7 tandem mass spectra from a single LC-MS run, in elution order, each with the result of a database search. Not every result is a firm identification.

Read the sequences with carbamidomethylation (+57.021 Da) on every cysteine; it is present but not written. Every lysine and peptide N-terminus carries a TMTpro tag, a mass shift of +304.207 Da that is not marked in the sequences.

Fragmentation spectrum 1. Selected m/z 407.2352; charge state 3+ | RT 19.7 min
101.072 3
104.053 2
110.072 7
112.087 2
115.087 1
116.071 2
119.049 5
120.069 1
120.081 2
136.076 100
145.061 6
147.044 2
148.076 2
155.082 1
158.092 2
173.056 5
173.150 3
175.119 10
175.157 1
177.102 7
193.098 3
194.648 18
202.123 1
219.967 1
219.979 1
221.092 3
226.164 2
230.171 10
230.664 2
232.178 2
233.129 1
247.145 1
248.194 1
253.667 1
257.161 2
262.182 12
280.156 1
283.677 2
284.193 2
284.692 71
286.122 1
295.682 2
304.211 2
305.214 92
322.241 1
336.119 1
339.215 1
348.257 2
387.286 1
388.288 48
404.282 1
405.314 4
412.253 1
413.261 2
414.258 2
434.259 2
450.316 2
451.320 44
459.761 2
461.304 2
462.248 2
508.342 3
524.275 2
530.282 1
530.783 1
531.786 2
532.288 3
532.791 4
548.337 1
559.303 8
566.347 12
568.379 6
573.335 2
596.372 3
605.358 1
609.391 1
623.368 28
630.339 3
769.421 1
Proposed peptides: {"ERAPGMVR": 0.75}
Peak annotations:
104.05 immonium M
112.09 immonium R-NH3
158.09 y1-NH3
175.12 y1
257.16 y2-NH3
280.16 y5++
295.68 b2++
305.21 whole tag
434.26 b1
462.25 y4
559.30 y5
573.34 b2-NH3
630.34 y6
769.42 y7-NH3

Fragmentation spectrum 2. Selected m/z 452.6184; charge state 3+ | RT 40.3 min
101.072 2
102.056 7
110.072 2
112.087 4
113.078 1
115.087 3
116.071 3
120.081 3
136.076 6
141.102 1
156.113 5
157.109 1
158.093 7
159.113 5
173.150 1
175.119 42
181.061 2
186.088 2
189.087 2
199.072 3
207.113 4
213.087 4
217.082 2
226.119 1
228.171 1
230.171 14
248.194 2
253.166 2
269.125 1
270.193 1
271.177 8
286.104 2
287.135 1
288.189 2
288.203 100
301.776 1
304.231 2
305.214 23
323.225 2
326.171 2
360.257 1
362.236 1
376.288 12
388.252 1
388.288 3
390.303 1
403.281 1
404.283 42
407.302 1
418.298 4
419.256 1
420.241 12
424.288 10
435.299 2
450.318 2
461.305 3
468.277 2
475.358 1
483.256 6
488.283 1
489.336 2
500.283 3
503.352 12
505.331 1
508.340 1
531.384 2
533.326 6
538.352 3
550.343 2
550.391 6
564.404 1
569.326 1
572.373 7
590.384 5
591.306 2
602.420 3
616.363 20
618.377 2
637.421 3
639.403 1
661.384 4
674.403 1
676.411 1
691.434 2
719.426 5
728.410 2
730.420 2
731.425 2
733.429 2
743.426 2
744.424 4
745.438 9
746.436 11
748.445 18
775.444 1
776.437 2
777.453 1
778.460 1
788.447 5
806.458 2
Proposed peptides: {"VVSESVK": 0.50}
Peak annotations:
102.06 immonium E
305.21 whole tag
376.29 a1
404.28 b1
468.28 y6-NH3++
475.36 a2
503.35 b2
550.39 y2
572.37 b3-H2O
590.38 b3
637.42 y3
691.43 a4
719.43 b4
778.46 a5
788.45 b5-H2O
806.46 b5

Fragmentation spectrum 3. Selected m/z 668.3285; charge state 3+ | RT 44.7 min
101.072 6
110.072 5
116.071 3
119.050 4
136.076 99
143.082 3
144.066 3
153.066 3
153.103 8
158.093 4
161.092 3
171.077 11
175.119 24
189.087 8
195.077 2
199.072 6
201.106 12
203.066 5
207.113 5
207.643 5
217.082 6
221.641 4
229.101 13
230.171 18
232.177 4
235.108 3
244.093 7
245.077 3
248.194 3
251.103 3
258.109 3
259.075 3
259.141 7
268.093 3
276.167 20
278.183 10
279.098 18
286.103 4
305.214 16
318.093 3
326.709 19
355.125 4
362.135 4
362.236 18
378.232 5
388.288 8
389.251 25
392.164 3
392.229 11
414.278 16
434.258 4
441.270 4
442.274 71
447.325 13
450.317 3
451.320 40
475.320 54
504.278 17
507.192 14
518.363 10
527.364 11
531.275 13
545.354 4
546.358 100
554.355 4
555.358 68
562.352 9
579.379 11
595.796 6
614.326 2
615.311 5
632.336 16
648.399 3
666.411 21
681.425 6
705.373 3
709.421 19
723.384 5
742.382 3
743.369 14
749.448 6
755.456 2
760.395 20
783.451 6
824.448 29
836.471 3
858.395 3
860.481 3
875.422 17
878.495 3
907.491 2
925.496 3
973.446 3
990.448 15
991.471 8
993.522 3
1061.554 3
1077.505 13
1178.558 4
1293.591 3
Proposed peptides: not identified

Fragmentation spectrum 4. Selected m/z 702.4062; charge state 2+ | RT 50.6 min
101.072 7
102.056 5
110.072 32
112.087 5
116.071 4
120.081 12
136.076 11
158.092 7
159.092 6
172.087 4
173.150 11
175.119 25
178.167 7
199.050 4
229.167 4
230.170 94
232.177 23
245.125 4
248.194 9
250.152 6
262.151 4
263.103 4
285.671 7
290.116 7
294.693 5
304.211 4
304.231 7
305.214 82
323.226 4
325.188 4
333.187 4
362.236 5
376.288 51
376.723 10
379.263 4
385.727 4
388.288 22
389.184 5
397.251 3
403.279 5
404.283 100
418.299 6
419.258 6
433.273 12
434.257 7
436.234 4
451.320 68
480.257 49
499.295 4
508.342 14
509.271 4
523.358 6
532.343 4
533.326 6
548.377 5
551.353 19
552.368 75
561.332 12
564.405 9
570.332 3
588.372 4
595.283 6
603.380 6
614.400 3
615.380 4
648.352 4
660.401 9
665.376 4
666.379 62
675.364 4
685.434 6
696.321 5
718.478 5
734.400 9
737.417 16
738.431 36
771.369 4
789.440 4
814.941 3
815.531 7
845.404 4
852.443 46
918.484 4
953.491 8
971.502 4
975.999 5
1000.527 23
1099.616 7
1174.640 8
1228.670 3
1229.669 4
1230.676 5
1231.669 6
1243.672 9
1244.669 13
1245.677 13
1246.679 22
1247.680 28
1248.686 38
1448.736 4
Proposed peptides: {"VFDADTK": 0.75}
Peak annotations:
120.08 immonium F
305.21 whole tag
376.29 a1
404.28 b1
451.32 y1
523.36 a2
551.35 b2
552.37 y2
666.38 b3
737.42 b4
738.43 y4
852.44 b5
953.49 b6
1000.53 y6
Looks chimeric with: QQVEEYKDFASR (3+, m/z 703.38): y1 175.12, y2 262.15, y3 333.19, y4 480.26, b2 561.33, y5 595.28, b3 660.40, b4 789.44, b5 918.48, y9 1448.74

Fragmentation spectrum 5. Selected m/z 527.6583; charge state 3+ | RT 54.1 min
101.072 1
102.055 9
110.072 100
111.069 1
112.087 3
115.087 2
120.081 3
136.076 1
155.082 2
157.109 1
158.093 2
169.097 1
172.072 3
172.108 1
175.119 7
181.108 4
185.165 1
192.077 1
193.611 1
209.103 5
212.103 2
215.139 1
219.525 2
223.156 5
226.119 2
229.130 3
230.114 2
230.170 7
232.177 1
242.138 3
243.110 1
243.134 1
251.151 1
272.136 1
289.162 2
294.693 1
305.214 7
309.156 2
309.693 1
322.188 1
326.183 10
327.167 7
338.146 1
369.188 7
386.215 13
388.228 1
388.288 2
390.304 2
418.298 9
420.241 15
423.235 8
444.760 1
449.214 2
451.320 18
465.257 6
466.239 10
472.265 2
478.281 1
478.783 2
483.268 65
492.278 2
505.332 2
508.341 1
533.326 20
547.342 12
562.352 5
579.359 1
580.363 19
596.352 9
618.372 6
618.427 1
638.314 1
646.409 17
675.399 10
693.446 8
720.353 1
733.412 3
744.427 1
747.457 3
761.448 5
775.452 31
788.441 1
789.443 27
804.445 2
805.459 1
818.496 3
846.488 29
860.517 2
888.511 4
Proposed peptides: {"IEAGNVIEK": 0.90}
Mass error: +6.3 ppm
Protein's organism: Arabidopsis thaliana
Peak annotations:
102.06 immonium E
305.21 whole tag
390.30 a1
418.30 b1
451.32 y1
547.34 b2
562.35 y2-H2O
580.36 y2
675.40 b4
693.45 y3
761.45 a5
789.44 b5
860.52 a6
888.51 b6
Looks chimeric with: DLLEAHIPPGGR (3+, m/z 526.97): y1 175.12, y3 289.16, y4 386.22, y5 483.27, b2 533.33, y6 596.35, b3 646.41, y7 733.41, b4 775.45, y8 804.45, b5 846.49

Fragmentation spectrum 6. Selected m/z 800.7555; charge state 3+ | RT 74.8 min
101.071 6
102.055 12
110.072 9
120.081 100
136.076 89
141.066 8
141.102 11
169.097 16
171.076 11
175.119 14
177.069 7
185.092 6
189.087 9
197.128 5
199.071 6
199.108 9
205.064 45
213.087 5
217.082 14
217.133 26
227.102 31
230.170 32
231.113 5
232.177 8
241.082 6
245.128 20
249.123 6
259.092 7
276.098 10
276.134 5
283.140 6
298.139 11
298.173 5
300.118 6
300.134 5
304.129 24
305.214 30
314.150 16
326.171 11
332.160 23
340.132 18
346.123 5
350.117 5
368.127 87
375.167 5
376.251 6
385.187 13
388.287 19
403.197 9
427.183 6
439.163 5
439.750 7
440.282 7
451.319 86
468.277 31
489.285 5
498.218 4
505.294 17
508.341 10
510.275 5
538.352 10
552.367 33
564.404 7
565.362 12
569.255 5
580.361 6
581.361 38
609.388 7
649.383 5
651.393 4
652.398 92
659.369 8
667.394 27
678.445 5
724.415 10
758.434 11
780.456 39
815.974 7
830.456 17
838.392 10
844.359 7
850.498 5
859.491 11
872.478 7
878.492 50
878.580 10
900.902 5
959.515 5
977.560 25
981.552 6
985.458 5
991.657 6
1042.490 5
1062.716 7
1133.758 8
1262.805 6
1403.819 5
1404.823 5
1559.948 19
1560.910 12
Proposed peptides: {"YIAPEVFTSEEYDTK": 0.99}
Mass error: +2.2 ppm
Peak annotations:
102.06 immonium E
120.08 immonium F
136.08 immonium Y
298.14 internal APE
305.21 whole tag
326.17 internal PEV
346.12 internal SEE
440.28 a1
451.32 y1
468.28 b1
552.37 y2
581.36 b2
649.38 y3-H2O
652.40 b3
667.39 y3
830.46 y4
850.50 a5
878.49 b5
977.56 b6

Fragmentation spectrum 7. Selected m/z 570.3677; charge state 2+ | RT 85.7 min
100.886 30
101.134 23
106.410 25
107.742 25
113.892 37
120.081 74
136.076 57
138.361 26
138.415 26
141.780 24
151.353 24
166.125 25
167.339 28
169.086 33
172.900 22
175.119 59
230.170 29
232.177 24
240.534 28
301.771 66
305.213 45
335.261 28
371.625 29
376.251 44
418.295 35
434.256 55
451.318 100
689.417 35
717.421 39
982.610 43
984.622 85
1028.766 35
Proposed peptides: not identified

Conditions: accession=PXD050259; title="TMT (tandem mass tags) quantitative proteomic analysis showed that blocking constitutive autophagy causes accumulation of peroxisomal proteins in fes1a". Taxon: Arabidopsis thaliana. Cleaved with trypsin. Peptides were fragmented with HCD and the spectra were recorded on Q Exactive HF.